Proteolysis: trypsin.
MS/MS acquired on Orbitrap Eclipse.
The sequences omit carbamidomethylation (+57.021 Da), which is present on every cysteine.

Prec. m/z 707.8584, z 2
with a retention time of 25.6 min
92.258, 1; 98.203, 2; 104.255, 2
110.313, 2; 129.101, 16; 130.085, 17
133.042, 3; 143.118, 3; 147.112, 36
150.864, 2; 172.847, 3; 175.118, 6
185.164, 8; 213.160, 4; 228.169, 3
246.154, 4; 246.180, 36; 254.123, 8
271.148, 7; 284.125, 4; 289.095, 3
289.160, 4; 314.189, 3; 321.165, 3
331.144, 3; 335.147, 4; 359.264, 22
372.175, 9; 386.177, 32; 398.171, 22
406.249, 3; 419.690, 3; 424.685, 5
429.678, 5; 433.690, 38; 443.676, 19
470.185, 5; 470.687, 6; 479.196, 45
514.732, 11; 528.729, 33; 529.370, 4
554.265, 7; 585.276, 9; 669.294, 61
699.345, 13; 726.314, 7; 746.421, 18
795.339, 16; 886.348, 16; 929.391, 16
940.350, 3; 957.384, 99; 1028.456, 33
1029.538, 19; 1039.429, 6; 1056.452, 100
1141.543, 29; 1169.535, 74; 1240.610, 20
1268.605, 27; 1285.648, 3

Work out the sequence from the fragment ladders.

Taking the precursor at m/z 707.8584 with its charge of 2+, we get a neutral mass of 1413.702 Da.

y series, read from the C-terminus, beginning at water plus a proton (19.018):
y1 147.112: +128.094 = K
y2 246.180: +99.068 = V
y3 359.264: +113.084 = L/I
y5 529.370: +170.106 = a gap that may be A + V, or G + L/I (this step gives no order)
y7 746.421: +217.051 = a gap that may be C(+57.02) + G (this step gives no order)
y(n) 1029.538: +283.117 = a gap that may be P + W (this step gives no order)
Delta (MH+ - last y): 385.17 = residues left unassigned

b ions, from the N-terminus, starting at a proton (1.007):
b2 271.148: +270.141 = a gap that may be N + R (this step gives no order)
b3 386.177: +115.029 = D
b5 554.265: +168.088 = a gap that may be A + P (this step gives no order)
b6 669.294: +115.029 = D
b7 726.314: +57.020 = G
b8 886.348: +160.034 = C(+57.02)
b9 957.384: +71.036 = A
b10 1056.452: +99.068 = V
b11 1169.535: +113.083 = L/I
b12 1268.605: +99.070 = V
Difference between MH+ less water and the last b ion: 128.09 = K

Putting the steps together: <270.141>D<168.088>DGCAVLVK. This is not a full sequence. L is written for L/I.

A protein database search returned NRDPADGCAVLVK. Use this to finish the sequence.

Gap 270.141 -> NR (270.144)
Gap 168.088 -> PA (168.090)
The whole peptide comes to 1413.703 Da, against 1413.702 measured.

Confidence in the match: firm, 99%
Peak identities: 129.101: y1-H2O, 130.085: y1-NH3, 133.042: imm(C(cam)), 147.112: y1, 185.164: VL-CO internal, 213.160: VL internal, 228.169: y2-H2O, 246.180: y2, 254.123: b2-NH3, 271.148: b2, 284.125: DPA internal, 289.095: GCA internal, 331.144: CAV internal, 335.147: b6++, 359.264: y3, 386.177: b3, 443.676: b8++, 470.185: b9-H2O++, 470.687: b9-H2O++ 13C, 479.196: b9++, 528.729: b10++, 529.370: y5, 554.265: b5, 585.276: b11++, 669.294: b6, 699.345: p-NH3++, 726.314: b7, 746.421: y7, 886.348: b8, 929.391: a9, 940.350: b9-NH3, 957.384: b9, 1028.456: a10, 1029.538: y10, 1039.429: b10-NH3, 1056.452: b10, 1141.543: a11, 1169.535: b11, 1240.610: a12, 1268.605: b12